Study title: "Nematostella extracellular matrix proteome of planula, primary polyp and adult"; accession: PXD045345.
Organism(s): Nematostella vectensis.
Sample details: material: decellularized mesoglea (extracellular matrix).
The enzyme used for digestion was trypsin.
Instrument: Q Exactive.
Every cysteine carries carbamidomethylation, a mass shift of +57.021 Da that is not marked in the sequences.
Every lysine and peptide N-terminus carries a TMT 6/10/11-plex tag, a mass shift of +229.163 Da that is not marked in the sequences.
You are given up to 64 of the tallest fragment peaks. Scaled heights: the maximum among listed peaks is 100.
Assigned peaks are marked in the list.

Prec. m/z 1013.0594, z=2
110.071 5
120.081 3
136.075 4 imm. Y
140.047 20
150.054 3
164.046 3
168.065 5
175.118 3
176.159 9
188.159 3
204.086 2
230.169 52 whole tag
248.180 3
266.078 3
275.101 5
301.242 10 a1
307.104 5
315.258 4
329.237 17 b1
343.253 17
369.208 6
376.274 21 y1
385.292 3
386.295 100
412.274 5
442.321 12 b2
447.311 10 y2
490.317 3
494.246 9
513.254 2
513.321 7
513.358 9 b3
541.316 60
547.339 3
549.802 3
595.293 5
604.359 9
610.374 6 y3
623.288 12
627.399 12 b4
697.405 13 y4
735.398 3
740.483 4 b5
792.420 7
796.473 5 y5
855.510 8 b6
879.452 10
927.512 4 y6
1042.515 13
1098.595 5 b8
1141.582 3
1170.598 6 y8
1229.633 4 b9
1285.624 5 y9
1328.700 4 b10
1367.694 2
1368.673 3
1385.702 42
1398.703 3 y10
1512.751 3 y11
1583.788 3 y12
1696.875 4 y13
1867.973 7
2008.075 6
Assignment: VLANIDNEMVSYAK, probability 0.99
Chemical formula: C84[13C]8H151N19[15N]2O27S; Theoretical neutral mass: 2024.1018 Da; Precursor error: +1.2 ppm; Matched intensity: 35%; Protein match: SOCS box domain-containing protein (NEMVEDRAFT_v1g243289, A7S6Z2); Protein's organism: Nematostella vectensis; Neutral mass: 2024.104 Da; Residues whose order the peaks leave open: N7-E8